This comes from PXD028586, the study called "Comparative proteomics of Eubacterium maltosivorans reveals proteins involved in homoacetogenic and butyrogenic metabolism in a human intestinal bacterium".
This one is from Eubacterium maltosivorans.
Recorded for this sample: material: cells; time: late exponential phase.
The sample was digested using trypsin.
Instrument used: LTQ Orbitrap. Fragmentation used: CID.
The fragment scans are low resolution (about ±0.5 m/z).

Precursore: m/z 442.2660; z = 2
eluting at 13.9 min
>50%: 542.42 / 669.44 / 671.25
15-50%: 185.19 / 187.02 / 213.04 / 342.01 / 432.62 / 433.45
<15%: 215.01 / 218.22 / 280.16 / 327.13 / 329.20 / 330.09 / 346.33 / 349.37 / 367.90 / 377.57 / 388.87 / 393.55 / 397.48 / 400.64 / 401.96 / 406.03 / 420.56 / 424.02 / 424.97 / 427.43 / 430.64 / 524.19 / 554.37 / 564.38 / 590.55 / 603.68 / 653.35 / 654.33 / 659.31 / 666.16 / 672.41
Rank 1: VIEPVKQA
Confidence: 99%
Modifications: none | Chemical formula: C40H70N10O12 | Mass error: -0.0 ppm | Share of listed intensity explained: 58% | Backbone bonds with an ion: 3 of 7 | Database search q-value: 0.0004 | Protein: (2Fe-2S) ferredoxin domain-containing protein (CPZ25_017165, A0A4P9CBI5) | Species: Eubacterium maltosivorans
Interpreted peaks:
  542.42 y5
  671.25 y6
  213.04 b2
  342.01 b3
  666.16 b6
  653.35 y6-H2O
  327.13 y6-H2O++
  185.19 a2
  433.45 parent-H2O++
  672.41 y6 M+1